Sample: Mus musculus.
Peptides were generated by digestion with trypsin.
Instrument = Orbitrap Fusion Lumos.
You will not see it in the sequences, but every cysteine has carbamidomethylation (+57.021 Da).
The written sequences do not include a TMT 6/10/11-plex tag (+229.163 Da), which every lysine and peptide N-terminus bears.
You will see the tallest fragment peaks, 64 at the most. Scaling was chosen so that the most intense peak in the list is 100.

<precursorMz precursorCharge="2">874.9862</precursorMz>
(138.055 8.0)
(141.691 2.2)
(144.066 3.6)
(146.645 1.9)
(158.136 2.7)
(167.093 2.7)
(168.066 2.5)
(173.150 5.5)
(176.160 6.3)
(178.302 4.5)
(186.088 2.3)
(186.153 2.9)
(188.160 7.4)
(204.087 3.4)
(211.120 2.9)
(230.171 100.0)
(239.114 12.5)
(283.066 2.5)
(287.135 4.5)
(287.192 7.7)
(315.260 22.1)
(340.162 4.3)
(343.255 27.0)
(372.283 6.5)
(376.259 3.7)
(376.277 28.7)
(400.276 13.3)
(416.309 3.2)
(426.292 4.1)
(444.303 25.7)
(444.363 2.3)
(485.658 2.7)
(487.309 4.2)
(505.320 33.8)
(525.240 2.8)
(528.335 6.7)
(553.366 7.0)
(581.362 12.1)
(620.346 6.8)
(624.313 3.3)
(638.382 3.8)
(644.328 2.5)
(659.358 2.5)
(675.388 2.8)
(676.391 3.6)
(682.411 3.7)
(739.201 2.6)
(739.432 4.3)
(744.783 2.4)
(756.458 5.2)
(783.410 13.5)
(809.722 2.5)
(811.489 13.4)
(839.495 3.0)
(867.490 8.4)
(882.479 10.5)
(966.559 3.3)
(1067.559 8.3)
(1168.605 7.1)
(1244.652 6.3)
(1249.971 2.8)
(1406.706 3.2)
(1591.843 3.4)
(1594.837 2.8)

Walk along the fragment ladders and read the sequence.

Neutral mass 1747.958 Da (precursor m/z 874.9862, 2+).

y fragments, read from the C-terminus, starting with one water and one proton (19.018):
y1 376.277: +357.259 = K(+229.16)
y2 505.320: +129.043 = E
y3 620.346: +115.026 = D
y4 783.410: +163.064 = Y
y5 882.479: +99.069 = V
y7 1067.559: +185.080 = a gap (could be A + N, or G + Q, in either order)
y8 1168.605: +101.046 = T
y10 1406.706: +238.101 = a gap (could be H + T, in either order)
Remainder from the last y ion to MH+: 342.26 = L/I with the terminal +229.16

In the b series, reading runs from the N-terminus and begins at a proton (1.007):
b1 343.255: +342.248 = L/I with the terminal +229.16
b2 444.303: +101.048 = T
b3 581.362: +137.059 = H
b4 682.411: +101.049 = T
b5 739.432: +57.021 = G
b6 867.490: +128.058 = Q
b7 966.559: +99.069 = V
b9 1244.652: +278.093 = a gap (could be D + Y, or F + M, or M + M(+15.99), in either order)
Step from the final b ion to the whole peptide (MH+ - H2O): 486.30 = a gap (could be E + K(+229.16), in either order)

Peptide match ITHTGQVYDEK; calc. mass 1747.951 Da. The ladders do not distinguish L from I.

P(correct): 0.99
Fragment matches:
186.088,int(GQ)
211.120,int(TH-CO)
230.171,intact tag
239.114,int(TH)
287.135,int(TGQ)
315.260,a1
340.162,int(THT)
343.255,b1
376.277,y1
416.309,a2
426.292,b2-H2O
444.303,b2
487.309,y2-H2O
505.320,y2
553.366,a3
581.362,b3
620.346,y3
644.328,y9-H2O++
682.411,b4
739.432,b5
783.410,y4
839.495,a6
867.490,b6
882.479,y5
966.559,b7
1067.559,y7
1168.605,y8
1244.652,b9
1406.706,y10